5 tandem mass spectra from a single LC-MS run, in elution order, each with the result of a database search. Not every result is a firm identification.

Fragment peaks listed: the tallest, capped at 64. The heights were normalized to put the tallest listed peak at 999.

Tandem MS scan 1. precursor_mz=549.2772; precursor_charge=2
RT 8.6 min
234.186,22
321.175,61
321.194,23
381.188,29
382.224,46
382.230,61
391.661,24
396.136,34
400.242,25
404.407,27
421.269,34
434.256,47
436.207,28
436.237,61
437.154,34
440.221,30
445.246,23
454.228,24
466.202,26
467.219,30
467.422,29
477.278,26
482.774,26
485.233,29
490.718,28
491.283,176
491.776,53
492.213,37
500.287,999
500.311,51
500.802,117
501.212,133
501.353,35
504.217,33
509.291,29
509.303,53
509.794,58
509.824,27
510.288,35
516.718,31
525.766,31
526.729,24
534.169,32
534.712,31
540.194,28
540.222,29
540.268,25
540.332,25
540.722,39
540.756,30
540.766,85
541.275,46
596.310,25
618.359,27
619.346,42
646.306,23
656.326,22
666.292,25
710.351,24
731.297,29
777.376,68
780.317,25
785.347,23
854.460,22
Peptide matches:
- RRS[Phospho]PSLSSK 60%
- RRSPS[Phospho]LSSK 35%
Protein's organism: Homo sapiens
Precursor neutral mass: 1096.540 Da
Peak labels (best match):
234.186,22 (unassigned)
321.175,61 (y3)
321.194,23 (unassigned)
381.188,29 (unassigned)
382.224,46 (unassigned)
382.230,61 (b3-H3PO4)
391.661,24 (unassigned)
396.136,34 (unassigned)
400.242,25 (unassigned)
404.407,27 (unassigned)
421.269,34 (unassigned)
434.256,47 (y4)
436.207,28 (unassigned)
436.237,61 (unassigned)
437.154,34 (unassigned)
440.221,30 (unassigned)
445.246,23 (unassigned)
454.228,24 (unassigned)
466.202,26 (unassigned)
467.219,30 (b8-H2O^2+)
467.422,29 (unassigned)
477.278,26 (unassigned)
482.774,26 (unassigned)
485.233,29 (unassigned)
490.718,28 (unassigned)
491.283,176 (unassigned)
491.776,53 (unassigned)
492.213,37 (unassigned)
500.287,999 (parent-H3PO4^2+)
500.311,51 (unassigned)
500.802,117 (unassigned)
501.212,133 (unassigned)
501.353,35 (unassigned)
504.217,33 (unassigned)
509.291,29 (unassigned)
509.303,53 (unassigned)
509.794,58 (unassigned)
509.824,27 (unassigned)
510.288,35 (unassigned)
516.718,31 (unassigned)
525.766,31 (unassigned)
526.729,24 (unassigned)
534.169,32 (unassigned)
534.712,31 (unassigned)
540.194,28 (unassigned)
540.222,29 (unassigned)
540.268,25 (parent-H2O^2+)
540.332,25 (unassigned)
540.722,39 (unassigned)
540.756,30 (unassigned)
540.766,85 (parent-NH3^2+)
541.275,46 (unassigned)
596.310,25 (unassigned)
618.359,27 (unassigned)
619.346,42 (unassigned)
646.306,23 (unassigned)
656.326,22 (unassigned)
666.292,25 (unassigned)
710.351,24 (unassigned)
731.297,29 (unassigned)
777.376,68 (b6)
780.317,25 (unassigned)
785.347,23 (y7)
854.460,22 (unassigned)

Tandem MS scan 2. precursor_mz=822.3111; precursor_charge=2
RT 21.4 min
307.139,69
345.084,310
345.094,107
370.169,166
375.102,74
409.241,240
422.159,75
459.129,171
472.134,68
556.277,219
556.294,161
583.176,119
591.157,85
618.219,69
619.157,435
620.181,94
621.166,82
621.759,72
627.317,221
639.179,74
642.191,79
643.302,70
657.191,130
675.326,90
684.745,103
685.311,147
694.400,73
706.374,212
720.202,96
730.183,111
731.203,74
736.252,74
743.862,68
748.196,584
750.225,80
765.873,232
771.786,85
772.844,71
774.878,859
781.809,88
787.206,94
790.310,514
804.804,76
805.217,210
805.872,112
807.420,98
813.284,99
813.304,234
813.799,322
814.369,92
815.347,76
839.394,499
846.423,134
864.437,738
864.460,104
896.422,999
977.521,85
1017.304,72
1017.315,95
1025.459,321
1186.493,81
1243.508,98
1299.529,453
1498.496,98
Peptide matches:
- TY[Phospho]GGC[Carbamidomethyl]EGPDAM[Oxidation]YVK 99%
Error: +1.9 ppm
Protein's organism: Homo sapiens
Precursor neutral mass: 1642.608 Da
Peak labels:
307.139,69 (unassigned)
345.084,310 (b2)
345.094,107 (unassigned)
370.169,166 (unassigned)
375.102,74 (unassigned)
409.241,240 (y3)
422.159,75 (unassigned)
459.129,171 (b4)
472.134,68 (unassigned)
556.277,219 (y4)
556.294,161 (unassigned)
583.176,119 (unassigned)
591.157,85 (unassigned)
618.219,69 (unassigned)
619.157,435 (b5)
620.181,94 (unassigned)
621.166,82 (unassigned)
621.759,72 (y11^2+)
627.317,221 (y5)
639.179,74 (unassigned)
642.191,79 (unassigned)
643.302,70 (unassigned)
657.191,130 (unassigned)
675.326,90 (unassigned)
684.745,103 (unassigned)
685.311,147 (unassigned)
694.400,73 (unassigned)
706.374,212 (unassigned)
720.202,96 (a6)
730.183,111 (b6-H2O)
731.203,74 (unassigned)
736.252,74 (unassigned)
743.862,68 (unassigned)
748.196,584 (b6)
750.225,80 (unassigned)
765.873,232 (unassigned)
771.786,85 (y13^2+)
772.844,71 (unassigned)
774.878,859 (unassigned)
781.809,88 (unassigned)
787.206,94 (b7-H2O)
790.310,514 (parent-CH4SO^2+)
804.804,76 (unassigned)
805.217,210 (b7)
805.872,112 (unassigned)
807.420,98 (unassigned)
813.284,99 (unassigned)
813.304,234 (parent-H2O^2+)
813.799,322 (parent-NH3^2+)
814.369,92 (unassigned)
815.347,76 (unassigned)
839.394,499 (y7)
846.423,134 (unassigned)
864.437,738 (unassigned)
864.460,104 (unassigned)
896.422,999 (y8)
977.521,85 (unassigned)
1017.304,72 (b9)
1017.315,95 (unassigned)
1025.459,321 (y9)
1186.493,81 (unassigned)
1243.508,98 (unassigned)
1299.529,453 (y12)
1498.496,98 (unassigned)

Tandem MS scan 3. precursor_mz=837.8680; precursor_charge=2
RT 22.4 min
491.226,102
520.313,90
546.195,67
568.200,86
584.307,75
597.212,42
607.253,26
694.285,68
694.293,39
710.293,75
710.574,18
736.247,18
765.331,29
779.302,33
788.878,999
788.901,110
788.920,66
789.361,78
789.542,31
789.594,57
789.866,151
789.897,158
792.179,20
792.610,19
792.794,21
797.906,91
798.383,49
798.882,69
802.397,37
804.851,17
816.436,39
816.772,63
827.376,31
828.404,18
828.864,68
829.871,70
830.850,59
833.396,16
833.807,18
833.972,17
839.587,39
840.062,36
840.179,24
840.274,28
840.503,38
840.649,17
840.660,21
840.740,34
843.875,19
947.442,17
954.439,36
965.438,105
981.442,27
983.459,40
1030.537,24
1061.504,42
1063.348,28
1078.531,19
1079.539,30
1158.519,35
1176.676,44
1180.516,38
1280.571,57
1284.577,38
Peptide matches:
- RAS[Phospho]SDLSIASSEEDK 55%
- RASS[Phospho]DLSIASSEEDK 35%
Protein's organism: Homo sapiens
Precursor neutral mass: 1673.721 Da
Peak labels (best match):
491.226,102 (b9^2+)
520.313,90 (unassigned)
546.195,67 (unassigned)
568.200,86 (unassigned)
584.307,75 (unassigned)
597.212,42 (b5)
607.253,26 (y5)
694.285,68 (y6)
694.293,39 (unassigned)
710.293,75 (b6)
710.574,18 (unassigned)
736.247,18 (unassigned)
765.331,29 (y7)
779.302,33 (b7-H2O)
788.878,999 (parent-H3PO4^2+)
788.901,110 (unassigned)
788.920,66 (unassigned)
789.361,78 (unassigned)
789.542,31 (unassigned)
789.594,57 (unassigned)
789.866,151 (unassigned)
789.897,158 (unassigned)
792.179,20 (unassigned)
792.610,19 (unassigned)
792.794,21 (unassigned)
797.906,91 (unassigned)
798.383,49 (unassigned)
798.882,69 (unassigned)
802.397,37 (unassigned)
804.851,17 (unassigned)
816.436,39 (unassigned)
816.772,63 (unassigned)
827.376,31 (unassigned)
828.404,18 (unassigned)
828.864,68 (parent-H2O^2+)
829.871,70 (unassigned)
830.850,59 (unassigned)
833.396,16 (unassigned)
833.807,18 (unassigned)
833.972,17 (unassigned)
839.587,39 (unassigned)
840.062,36 (unassigned)
840.179,24 (unassigned)
840.274,28 (unassigned)
840.503,38 (unassigned)
840.649,17 (unassigned)
840.660,21 (unassigned)
840.740,34 (unassigned)
843.875,19 (unassigned)
947.442,17 (y9-H2O)
954.439,36 (unassigned)
965.438,105 (y9)
981.442,27 (b9)
983.459,40 (unassigned)
1030.537,24 (unassigned)
1061.504,42 (y10-NH3)
1063.348,28 (unassigned)
1078.531,19 (y10)
1079.539,30 (unassigned)
1158.519,35 (unassigned)
1176.676,44 (unassigned)
1180.516,38 (unassigned)
1280.571,57 (y12)
1284.577,38 (unassigned)

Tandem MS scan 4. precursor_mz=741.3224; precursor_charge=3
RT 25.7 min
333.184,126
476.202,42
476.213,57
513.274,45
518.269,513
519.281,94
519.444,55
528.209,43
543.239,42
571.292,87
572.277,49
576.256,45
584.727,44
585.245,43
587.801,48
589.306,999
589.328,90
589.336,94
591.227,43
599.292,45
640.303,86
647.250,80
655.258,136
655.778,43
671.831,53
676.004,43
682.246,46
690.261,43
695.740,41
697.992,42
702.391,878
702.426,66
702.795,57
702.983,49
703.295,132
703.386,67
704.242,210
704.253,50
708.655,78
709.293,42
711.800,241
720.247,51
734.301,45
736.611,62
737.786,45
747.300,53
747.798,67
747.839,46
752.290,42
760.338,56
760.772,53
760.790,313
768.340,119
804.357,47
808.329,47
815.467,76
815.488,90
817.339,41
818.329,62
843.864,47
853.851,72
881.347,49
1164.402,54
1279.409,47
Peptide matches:
- S[Phospho]RTSVQT[Phospho]EDDQLIAGQSAR 35%
- SRTS[Phospho]VQT[Phospho]EDDQLIAGQSAR 25%
- S[Phospho]RTS[Phospho]VQTEDDQLIAGQSAR 20%
- SRT[Phospho]SVQT[Phospho]EDDQLIAGQSAR 10%
Precursor neutral mass: 2220.945 Da
Peak labels (best match):
333.184,126 (y3)
476.202,42 (b8-H3PO4^2+)
476.213,57 (unassigned)
513.274,45 (b5-H3PO4)
518.269,513 (y5)
519.281,94 (unassigned)
519.444,55 (unassigned)
528.209,43 (unassigned)
543.239,42 (unassigned)
571.292,87 (y6-H2O)
572.277,49 (y6-NH3)
576.256,45 (unassigned)
584.727,44 (unassigned)
585.245,43 (unassigned)
587.801,48 (unassigned)
589.306,999 (y6)
589.328,90 (unassigned)
589.336,94 (unassigned)
591.227,43 (b10-H3PO4^2+)
599.292,45 (unassigned)
640.303,86 (unassigned)
647.250,80 (unassigned)
655.258,136 (b11-H3PO4^2+)
655.778,43 (unassigned)
671.831,53 (unassigned)
676.004,43 (unassigned)
682.246,46 (unassigned)
690.261,43 (unassigned)
695.740,41 (b11-NH3^2+)
697.992,42 (unassigned)
702.391,878 (y7)
702.426,66 (unassigned)
702.795,57 (unassigned)
702.983,49 (unassigned)
703.295,132 (unassigned)
703.386,67 (unassigned)
704.242,210 (b11^2+)
704.253,50 (unassigned)
708.655,78 (parent-H3PO4^3+)
709.293,42 (unassigned)
711.800,241 (b12-H3PO4^2+)
720.247,51 (unassigned)
734.301,45 (unassigned)
736.611,62 (unassigned)
737.786,45 (unassigned)
747.300,53 (unassigned)
747.798,67 (unassigned)
747.839,46 (unassigned)
752.290,42 (unassigned)
760.338,56 (unassigned)
760.772,53 (unassigned)
760.790,313 (b12^2+)
768.340,119 (b13-H3PO4^2+)
804.357,47 (unassigned)
808.329,47 (b13-H2O^2+)
815.467,76 (y8)
815.488,90 (unassigned)
817.339,41 (b13^2+)
818.329,62 (unassigned)
843.864,47 (unassigned)
853.851,72 (unassigned)
881.347,49 (b15^2+)
1164.402,54 (b9)
1279.409,47 (b10)

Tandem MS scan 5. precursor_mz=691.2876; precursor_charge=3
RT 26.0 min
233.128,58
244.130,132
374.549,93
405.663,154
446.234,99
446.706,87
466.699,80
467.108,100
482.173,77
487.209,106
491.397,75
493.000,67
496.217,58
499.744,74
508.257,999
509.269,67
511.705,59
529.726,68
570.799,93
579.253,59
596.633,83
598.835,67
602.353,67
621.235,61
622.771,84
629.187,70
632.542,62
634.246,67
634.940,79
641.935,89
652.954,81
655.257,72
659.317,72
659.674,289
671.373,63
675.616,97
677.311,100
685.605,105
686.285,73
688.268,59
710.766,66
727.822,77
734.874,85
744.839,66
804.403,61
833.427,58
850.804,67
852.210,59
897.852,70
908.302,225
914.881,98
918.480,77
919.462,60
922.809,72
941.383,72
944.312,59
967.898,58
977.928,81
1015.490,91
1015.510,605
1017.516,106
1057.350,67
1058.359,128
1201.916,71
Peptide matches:
- ENDKT[Phospho]EEMPNDSVLENK 90%
Error: -2.1 ppm
Protein's organism: Homo sapiens
Precursor neutral mass: 2070.841 Da
Peak labels:
233.128,58 (unassigned)
244.130,132 (y2-NH3)
374.549,93 (unassigned)
405.663,154 (unassigned)
446.234,99 (unassigned)
446.706,87 (unassigned)
466.699,80 (unassigned)
467.108,100 (unassigned)
482.173,77 (unassigned)
487.209,106 (b4)
491.397,75 (unassigned)
493.000,67 (unassigned)
496.217,58 (unassigned)
499.744,74 (y9-NH3^2+)
508.257,999 (y9^2+)
509.269,67 (unassigned)
511.705,59 (unassigned)
529.726,68 (unassigned)
570.799,93 (unassigned)
579.253,59 (unassigned)
596.633,83 (unassigned)
598.835,67 (unassigned)
602.353,67 (y5)
621.235,61 (unassigned)
622.771,84 (unassigned)
629.187,70 (unassigned)
632.542,62 (unassigned)
634.246,67 (unassigned)
634.940,79 (unassigned)
641.935,89 (unassigned)
652.954,81 (unassigned)
655.257,72 (unassigned)
659.317,72 (unassigned)
659.674,289 (unassigned)
671.373,63 (y6-H2O)
675.616,97 (unassigned)
677.311,100 (unassigned)
685.605,105 (parent-NH3^3+)
686.285,73 (unassigned)
688.268,59 (unassigned)
710.766,66 (unassigned)
727.822,77 (unassigned)
734.874,85 (unassigned)
744.839,66 (unassigned)
804.403,61 (y7)
833.427,58 (unassigned)
850.804,67 (unassigned)
852.210,59 (unassigned)
897.852,70 (b15-NH3^2+)
908.302,225 (b7-H2O)
914.881,98 (y15^2+)
918.480,77 (unassigned)
919.462,60 (unassigned)
922.809,72 (unassigned)
941.383,72 (unassigned)
944.312,59 (unassigned)
967.898,58 (unassigned)
977.928,81 (unassigned)
1015.490,91 (unassigned)
1015.510,605 (y9)
1017.516,106 (unassigned)
1057.350,67 (b8)
1058.359,128 (unassigned)
1201.916,71 (unassigned)

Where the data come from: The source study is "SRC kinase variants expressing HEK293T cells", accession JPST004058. In terms of species, the sample is from Homo sapiens. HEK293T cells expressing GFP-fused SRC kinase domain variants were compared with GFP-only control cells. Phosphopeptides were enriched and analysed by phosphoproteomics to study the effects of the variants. The sample was digested using trypsin.